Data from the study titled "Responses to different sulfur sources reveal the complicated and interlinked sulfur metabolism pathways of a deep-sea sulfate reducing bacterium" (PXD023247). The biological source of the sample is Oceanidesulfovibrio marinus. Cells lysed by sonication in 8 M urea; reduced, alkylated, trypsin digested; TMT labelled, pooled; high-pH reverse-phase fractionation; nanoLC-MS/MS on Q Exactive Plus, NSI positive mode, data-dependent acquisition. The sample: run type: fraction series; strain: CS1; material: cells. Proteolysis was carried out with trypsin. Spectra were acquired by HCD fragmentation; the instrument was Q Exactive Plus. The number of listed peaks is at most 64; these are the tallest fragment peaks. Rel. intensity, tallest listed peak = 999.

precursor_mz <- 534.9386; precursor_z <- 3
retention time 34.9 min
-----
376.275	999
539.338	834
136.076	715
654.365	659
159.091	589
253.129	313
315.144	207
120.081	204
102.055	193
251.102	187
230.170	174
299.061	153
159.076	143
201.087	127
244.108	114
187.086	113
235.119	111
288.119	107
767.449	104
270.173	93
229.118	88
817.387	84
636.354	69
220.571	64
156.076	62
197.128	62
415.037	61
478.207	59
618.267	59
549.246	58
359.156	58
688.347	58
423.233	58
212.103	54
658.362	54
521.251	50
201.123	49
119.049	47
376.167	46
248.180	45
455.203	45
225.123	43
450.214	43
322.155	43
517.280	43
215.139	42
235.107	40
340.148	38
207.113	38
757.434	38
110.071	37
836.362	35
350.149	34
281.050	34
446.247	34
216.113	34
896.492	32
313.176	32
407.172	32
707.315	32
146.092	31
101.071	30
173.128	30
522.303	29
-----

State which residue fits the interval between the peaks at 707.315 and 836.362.
It works out to 129.047, which fits glutamate (E) (residue mass 129.043).

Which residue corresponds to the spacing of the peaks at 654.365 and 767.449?
Difference 113.084, in line with leucine or isoleucine (L/I) (residue mass 113.084).

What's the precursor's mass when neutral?
That works out to 1601.794 Da: (m/z − 1.00728) × 3.

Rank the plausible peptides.
- AGWYASAEIDYK[+229.1629]: confident

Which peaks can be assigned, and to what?
101.071 is a2, 102.055 is E immonium, 136.076 is Y immonium, 159.076 is internal-AS, 159.091 is W immonium, 201.087 is internal-AE, 201.123 is internal-ID-CO, 207.113 is internal-YA-CO, 216.113 is internal-GW-CO, 229.118 is internal-ID, 230.170 is whole tag, 235.107 is internal-YA, 244.108 is internal-GW, 270.173 is y2++, 288.119 is internal-SAE, 315.144 is b3, 322.155 is internal-WY-CO, 350.149 is internal-WY, 359.156 is internal-ASAE, 376.275 is y1, 407.172 is internal-GWY, 450.214 is a4, 478.207 is b4, 521.251 is a5, 539.338 is y2, 549.246 is b5, 618.267 is b6-H2O, 636.354 is y3-H2O, 654.365 is y3, 707.315 is b7, 767.449 is y4, 836.362 is b8, 896.492 is y5

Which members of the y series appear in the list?
y1, y2, y3, y4 and y5.

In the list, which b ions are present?
b3, b4, b5, b7 and b8.

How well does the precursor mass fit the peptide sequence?
+0.7 ppm, based on a calculated m/z of 534.9382.